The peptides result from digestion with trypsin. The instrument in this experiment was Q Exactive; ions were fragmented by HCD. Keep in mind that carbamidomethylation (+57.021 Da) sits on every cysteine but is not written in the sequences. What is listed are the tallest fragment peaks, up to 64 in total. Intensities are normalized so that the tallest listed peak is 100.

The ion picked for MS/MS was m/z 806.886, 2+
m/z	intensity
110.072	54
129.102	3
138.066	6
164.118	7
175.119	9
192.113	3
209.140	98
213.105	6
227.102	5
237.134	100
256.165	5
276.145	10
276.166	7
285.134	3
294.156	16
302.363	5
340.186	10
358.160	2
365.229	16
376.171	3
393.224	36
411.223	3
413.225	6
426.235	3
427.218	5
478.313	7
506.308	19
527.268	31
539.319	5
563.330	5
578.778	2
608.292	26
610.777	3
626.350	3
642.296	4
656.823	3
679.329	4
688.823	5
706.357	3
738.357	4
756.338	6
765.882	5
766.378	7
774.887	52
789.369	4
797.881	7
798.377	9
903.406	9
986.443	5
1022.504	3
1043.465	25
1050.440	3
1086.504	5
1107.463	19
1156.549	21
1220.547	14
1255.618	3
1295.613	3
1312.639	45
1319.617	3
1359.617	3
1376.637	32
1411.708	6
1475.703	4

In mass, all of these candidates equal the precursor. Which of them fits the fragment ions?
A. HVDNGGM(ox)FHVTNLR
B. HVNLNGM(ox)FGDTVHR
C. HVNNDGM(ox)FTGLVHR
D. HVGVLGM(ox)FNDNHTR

D, HVGVLGM(ox)FNDNHTR.

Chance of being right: 99%
Identified fragments: Imm-H 110.072, y1 175.119, a2 209.140, b2 237.134, VGV internal 256.165, b3-H2O 276.145, y2 276.166, b3 294.156, a4 365.229, b4 393.224, y3 413.225, a5 478.313, b5 506.308, y4 527.268, b6 563.330, y10-CH4SO^2 578.778, y10^2 610.777, y5 642.296, y12-CH4SO^2 656.823, y12^2 688.823, y13-CH4SO^2 706.357, y13^2 738.357, y6 756.338, precursor-CH4SO^2 774.887, precursor-H2O^2 797.881, precursor-NH3^2 798.377, y7 903.406, y8-CH4SO 986.443, b10-CH4SO 1022.504, y9-CH4SO 1043.465, y8 1050.440, b10 1086.504, y9 1107.463, y10-CH4SO 1156.549, y10 1220.547, y11-CH4SO 1255.618, y12-CH4SO 1312.639, y11 1319.617, y12-NH3 1359.617, y12 1376.637, y13-CH4SO 1411.708, y13 1475.703